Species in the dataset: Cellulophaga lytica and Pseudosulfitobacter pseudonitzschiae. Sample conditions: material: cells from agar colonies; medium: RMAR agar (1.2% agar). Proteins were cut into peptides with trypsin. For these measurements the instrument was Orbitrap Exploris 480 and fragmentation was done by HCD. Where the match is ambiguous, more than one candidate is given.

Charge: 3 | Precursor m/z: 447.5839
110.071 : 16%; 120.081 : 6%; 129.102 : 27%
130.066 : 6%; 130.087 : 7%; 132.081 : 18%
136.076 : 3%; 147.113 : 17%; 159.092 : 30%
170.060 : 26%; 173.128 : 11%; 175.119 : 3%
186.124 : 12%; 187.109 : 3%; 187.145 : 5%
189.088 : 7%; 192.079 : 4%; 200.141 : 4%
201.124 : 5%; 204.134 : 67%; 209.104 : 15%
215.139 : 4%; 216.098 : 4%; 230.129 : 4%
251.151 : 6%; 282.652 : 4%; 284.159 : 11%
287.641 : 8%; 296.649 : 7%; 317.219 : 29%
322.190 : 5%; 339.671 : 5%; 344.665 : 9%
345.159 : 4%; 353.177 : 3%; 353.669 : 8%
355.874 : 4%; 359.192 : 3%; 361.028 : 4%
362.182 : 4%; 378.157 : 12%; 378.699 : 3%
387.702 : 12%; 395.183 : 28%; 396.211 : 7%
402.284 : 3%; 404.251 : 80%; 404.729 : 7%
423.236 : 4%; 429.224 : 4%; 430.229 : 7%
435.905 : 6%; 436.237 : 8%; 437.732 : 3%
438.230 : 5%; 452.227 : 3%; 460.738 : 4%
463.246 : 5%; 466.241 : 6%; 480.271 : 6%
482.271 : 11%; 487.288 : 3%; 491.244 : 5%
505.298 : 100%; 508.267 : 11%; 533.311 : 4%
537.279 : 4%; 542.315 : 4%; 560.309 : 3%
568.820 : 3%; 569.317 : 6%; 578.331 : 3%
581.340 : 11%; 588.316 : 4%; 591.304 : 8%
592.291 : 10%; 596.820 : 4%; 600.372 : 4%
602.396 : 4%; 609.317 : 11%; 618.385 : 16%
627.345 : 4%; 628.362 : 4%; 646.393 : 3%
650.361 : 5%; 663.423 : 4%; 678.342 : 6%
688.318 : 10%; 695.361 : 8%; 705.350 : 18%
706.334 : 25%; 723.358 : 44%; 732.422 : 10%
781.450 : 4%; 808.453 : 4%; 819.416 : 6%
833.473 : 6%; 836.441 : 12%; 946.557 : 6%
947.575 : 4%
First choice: WAHLTNLTSLGK
P(correct): 0.99
Not ruled out: none
Theoretical neutral mass: 1339.7248 Da
Precursor error: +3.8 ppm
Bond coverage: 10 of 11
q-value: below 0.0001
Protein's organism: Cellulophaga lytica
Ions assigned:
- 147.113: y1
- 204.134: y2
- 317.219: y3
- 404.251: y4
- 505.298: y5
- 618.385: y6
- 732.422: y7
- 833.473: y8
- 946.557: y9
- 542.315: y10^2
- 395.183: b3
- 508.267: b4
- 609.317: b5
- 723.358: b6
- 362.182: b6^2
- 836.441: b7
- 129.102: y1-H2O
- 130.087: y1-NH3
- 186.124: y2-H2O
- 187.109: y2-NH3
- 487.288: y5-H2O
- 600.372: y6-H2O
- 533.311: y10-H2O^2
- 568.820: y11-H2O^2
- 189.088: b3-H2O^2
- 591.304: b5-H2O
- 705.350: b6-H2O
- 706.334: b6-NH3
- 353.177: b6-H2O^2
- 353.669: b6-NH3^2
- 819.416: b7-NH3
- 460.738: b8-NH3^2
- 230.129: a2
- 480.271: a4
- 695.361: a6
- 808.453: a7
- 173.128: int(SL-CO)
- 187.145: int(LT-CO)
- 201.124: int(SL)
- 209.104: int(AH)
- 215.139: int(LT)
- 216.098: int(TN)
- 251.151: int(HL)
- 322.190: int(AHL)
- 359.192: int(TSLG)
- 423.236: int(AHLT)
- 430.229: int(TNLT)
- 466.241: int(HLTN)
- 110.071: H immonium
- 159.092: W immonium